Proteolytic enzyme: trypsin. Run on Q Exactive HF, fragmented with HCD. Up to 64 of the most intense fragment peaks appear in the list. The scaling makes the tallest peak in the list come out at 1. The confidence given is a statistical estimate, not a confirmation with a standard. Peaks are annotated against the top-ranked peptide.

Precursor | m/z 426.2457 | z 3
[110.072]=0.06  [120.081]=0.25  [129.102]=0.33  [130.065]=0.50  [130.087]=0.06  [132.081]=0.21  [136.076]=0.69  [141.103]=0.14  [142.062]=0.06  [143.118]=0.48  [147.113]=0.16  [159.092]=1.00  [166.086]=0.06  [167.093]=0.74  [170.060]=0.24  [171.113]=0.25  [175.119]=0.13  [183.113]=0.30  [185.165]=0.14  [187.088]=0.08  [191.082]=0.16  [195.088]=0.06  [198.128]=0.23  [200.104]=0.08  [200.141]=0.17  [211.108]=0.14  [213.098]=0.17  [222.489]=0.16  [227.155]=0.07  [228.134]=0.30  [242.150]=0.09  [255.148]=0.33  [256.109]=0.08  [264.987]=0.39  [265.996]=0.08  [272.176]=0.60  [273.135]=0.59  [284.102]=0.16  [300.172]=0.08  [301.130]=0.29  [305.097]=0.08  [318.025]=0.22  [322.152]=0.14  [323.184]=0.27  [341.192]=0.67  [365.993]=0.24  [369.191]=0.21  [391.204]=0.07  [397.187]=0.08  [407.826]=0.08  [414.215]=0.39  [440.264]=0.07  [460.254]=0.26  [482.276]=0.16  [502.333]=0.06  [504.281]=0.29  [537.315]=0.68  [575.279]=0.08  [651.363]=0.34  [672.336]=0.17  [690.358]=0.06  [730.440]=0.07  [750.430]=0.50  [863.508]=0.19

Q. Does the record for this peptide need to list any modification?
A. Yes, the peptide is modified: carbamidomethylation on H9.

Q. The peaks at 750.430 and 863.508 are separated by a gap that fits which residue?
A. Between the peaks lies a gap of 113.078, matching leucine or isoleucine (L/I), for which the residue mass is 113.084.

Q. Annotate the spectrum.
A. 147.113 y1 +K | 341.192 y2 +H(cam) | 440.264 y3 +V | 537.315 y4 +P | 651.363 y5 +N | 750.430 y6 +V | 863.508 y7 +I | 228.134 b2 +IN | 414.215 b3 +W | 129.102 y1-H2O | 130.087 y1-NH3 | 323.184 y2-H2O | 211.108 b2-NH3 | 397.187 b3-NH3 | 200.141 a2 | 110.072 H immonium | 159.092 W immonium

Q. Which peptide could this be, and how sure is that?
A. INWIVNPVH(cam)K [90%]

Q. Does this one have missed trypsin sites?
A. No missed cleavages.

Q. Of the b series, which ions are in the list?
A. b2 and b3.

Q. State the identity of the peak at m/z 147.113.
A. At m/z 147.113 the ion is y1, which denotes the last residue (K), charge 1+.